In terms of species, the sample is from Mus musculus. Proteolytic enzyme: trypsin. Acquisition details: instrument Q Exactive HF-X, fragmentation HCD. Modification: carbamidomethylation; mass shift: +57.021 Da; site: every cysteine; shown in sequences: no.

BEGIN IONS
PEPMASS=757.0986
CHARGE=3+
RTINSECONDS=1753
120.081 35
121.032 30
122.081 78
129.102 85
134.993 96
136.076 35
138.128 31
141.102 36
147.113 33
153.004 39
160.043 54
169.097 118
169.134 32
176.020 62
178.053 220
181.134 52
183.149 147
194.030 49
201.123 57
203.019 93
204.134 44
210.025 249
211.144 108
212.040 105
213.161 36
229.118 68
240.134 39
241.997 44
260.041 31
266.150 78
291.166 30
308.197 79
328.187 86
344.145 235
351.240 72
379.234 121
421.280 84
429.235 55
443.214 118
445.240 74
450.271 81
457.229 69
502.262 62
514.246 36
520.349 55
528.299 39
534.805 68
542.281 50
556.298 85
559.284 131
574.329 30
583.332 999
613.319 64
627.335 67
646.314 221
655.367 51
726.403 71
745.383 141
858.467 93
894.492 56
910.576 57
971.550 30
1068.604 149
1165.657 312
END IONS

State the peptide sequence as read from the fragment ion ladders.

A precursor at m/z 757.0986 with charge 3+ means a neutral mass of 2268.274 Da.

Beginning at water plus a proton (19.018), read the y ions from the C-terminus:
y1 147.113: +128.095 = K
y2 204.134: +57.021 = G
y3 291.166: +87.032 = S
y5 445.240: +154.074 = perhaps G + P (order unknown)
y6 502.262: +57.022 = G
y7 559.284: +57.022 = G
y8 646.314: +87.030 = S
y9 745.383: +99.069 = V
y10 858.467: +113.084 = L/I
y11 971.550: +113.083 = L/I
y12 1068.604: +97.054 = P
y13 1165.657: +97.053 = P
From the last y ion to the intact peptide (MH+): 1103.62 = a gap, not read here

From a start of one proton (1.007), the b ions read from the N-terminal end:
b2 229.118: +228.111 = perhaps D + L/I, or E + V, or M + P (order unknown)
b3 344.145: +115.027 = D
b4 457.229: +113.084 = L/I
b5 556.298: +99.069 = V
b6 655.367: +99.069 = V
b7 726.403: +71.036 = A
b9 894.492: +168.089 = perhaps A + P (order unknown)

b 894.492 plus y 1165.657 differs from the neutral mass plus two protons by 210.14 = perhaps L/I + P (order unknown)

That gives <gap 228.111>DLVVA<gap 168.089><gap 210.14>PPLLVSGG<gap 154.074>SGK; these steps do not settle the rest. L = Leu or Ile.

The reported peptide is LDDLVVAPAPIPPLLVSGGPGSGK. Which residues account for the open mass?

228.111 = LD (calculated 228.111)
168.089 = PA (calculated 168.090)
210.14 = PI (calculated 210.137)
154.074 = PG (calculated 154.074)
Total: 2268.273 Da calculated, 2268.274 Da from the precursor.

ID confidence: 99%
Identified fragments: {"583.332": "y13^2+", "1165.657": "y13", "344.145": "b3", "646.314": "y8", "1068.604": "y12", "183.149": "internal PI-28", "745.383": "y9", "559.284": "y7", "379.234": "internal PAPI", "443.214": "internal DDLV", "169.097": "internal AP", "211.144": "internal PI", "858.467": "y10", "328.187": "internal DLV", "129.102": "y1-18", "556.298": "b5", "421.280": "internal IPPL", "308.197": "internal PIP", "266.150": "internal PAP", "445.240": "y5", "726.403": "b7", "457.229": "b4", "229.118": "b2", "534.805": "y12^2+", "502.262": "y6", "201.123": "a2", "894.492": "b9", "429.235": "a4", "520.349": "internal PPLLV", "655.367": "b6", "204.134": "y2", "528.299": "a5", "240.134": "internal APA", "141.102": "internal AP-28", "213.161": "internal LV", "147.113": "y1", "574.329": "y13-18^2+", "971.550": "y11", "291.166": "y3"}